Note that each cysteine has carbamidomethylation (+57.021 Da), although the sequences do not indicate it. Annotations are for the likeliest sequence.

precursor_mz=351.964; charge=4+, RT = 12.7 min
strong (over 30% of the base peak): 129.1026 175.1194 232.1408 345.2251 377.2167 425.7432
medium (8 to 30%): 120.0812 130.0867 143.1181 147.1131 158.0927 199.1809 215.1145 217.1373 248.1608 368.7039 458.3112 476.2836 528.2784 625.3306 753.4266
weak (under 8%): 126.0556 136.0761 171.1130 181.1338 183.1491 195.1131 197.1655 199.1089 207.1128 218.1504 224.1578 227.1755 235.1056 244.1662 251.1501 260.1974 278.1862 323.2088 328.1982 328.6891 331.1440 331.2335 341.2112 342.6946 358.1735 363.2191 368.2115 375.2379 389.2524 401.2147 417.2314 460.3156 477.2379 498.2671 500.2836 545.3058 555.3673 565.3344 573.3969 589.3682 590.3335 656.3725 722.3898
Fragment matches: 377.2167: b8++; 345.2251: y3+; 175.1194: y1+; 425.7432: b9++; 232.1408: y2+; 199.1809: int II-CO; 528.2784: b6+; 368.7039: b8-NH3++; 215.1145: y2-NH3+; 158.0927: y1-NH3+; 458.3112: y4+; 143.1181: int GI-CO; 753.4266: b8+; 656.3725: b7+; 323.2088: int KPP; 195.1131: int PP; 500.2836: a6+; 328.1982: y3-NH3+; 227.1755: int II; 358.1735: b4+; 278.1862: y5++; 368.2115: b8-H2O++; 171.1130: int GI; 328.6891: b7++; 555.3673: y5+; 375.2379: y7++; 417.2314: b9-NH3++
Candidate: KGGDGIKPPPIIGR, probability 99%
Theoretical neutral mass: 1403.8249 Da
Intensity explained: 63%
Cleavages seen: 9 of 13
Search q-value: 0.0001
Protein: Obg-like ATPase 1 (OLA1, Q9NTK5)
Location: 5-18
Taxon: Homo sapiens
Observed mass: 1403.827 Da

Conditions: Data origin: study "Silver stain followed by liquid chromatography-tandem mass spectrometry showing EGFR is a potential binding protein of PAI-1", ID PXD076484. The analysed material came from Homo sapiens. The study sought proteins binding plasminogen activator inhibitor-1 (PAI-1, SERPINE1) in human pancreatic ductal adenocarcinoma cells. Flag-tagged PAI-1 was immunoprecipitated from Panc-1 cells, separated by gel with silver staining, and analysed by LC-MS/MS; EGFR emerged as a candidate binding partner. Sample details: strain: Panc-1; material: pancreatic ductal adenocarcinoma cells; treatment: pull-down with bait Flag-PAI-1; extract: anti-Flag immunoprecipitate. The digest was prepared with trypsin. The mass spectrometer used was Q Exactive Plus, with HCD as the fragmentation method.